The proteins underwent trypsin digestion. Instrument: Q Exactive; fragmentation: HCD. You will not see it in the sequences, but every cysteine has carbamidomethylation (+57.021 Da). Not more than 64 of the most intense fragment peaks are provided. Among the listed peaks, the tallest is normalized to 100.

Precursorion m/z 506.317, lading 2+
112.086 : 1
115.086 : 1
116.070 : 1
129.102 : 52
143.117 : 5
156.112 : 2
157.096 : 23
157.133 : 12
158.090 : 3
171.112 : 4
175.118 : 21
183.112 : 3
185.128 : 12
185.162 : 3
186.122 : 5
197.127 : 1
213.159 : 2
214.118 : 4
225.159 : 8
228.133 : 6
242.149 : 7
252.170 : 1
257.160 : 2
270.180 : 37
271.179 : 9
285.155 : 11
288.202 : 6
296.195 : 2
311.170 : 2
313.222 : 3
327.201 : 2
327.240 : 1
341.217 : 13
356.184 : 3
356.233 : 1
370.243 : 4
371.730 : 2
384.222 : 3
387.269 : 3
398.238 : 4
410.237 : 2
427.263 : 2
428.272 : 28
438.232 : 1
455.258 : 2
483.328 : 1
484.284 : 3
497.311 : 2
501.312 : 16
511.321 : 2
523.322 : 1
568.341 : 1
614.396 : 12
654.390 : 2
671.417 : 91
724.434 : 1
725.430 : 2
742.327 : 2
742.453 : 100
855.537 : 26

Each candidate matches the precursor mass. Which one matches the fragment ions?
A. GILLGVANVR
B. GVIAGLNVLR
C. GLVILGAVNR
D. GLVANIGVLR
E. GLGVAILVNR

Candidate B. b and y ion matches: 2 for A, 16 for B, 5 for C, 12 for D and 8 for E.

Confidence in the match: confident, 99%
Interpreted peaks: 175.118 is y(1), 288.202 is y(2), 387.269 is y(3), 501.312 is y(4), 614.396 is y(5), 671.417 is y(6), 742.453 is y(7), 371.730 is y(7)++, 855.537 is y(8), 428.272 is y(8)++, 157.096 is b(2), 270.180 is b(3), 341.217 is b(4), 398.238 is b(5), 511.321 is b(6), 724.434 is b(8), 158.090 is y(1)-NH3, 370.243 is y(3)-NH3, 484.284 is y(4)-NH3, 654.390 is y(6)-NH3, 725.430 is y(7)-NH3, 252.170 is b(3)-H2O, 129.102 is a(2), 313.222 is a(4), 483.328 is a(6), 497.311 is parent-H2O++, 143.117 is internal GL-CO, 157.133 is internal IA-CO, 171.112 is internal GL, 185.128 is internal IA, 185.162 is internal VI-CO, 186.122 is internal NV-CO, 213.159 is internal VI, 214.118 is internal NV, 228.133 is internal LN, 242.149 is internal IAG, 285.155 is internal GLN, 327.201 is internal LNV, 384.222 is internal GLNV, 112.086 is immonium R-NH3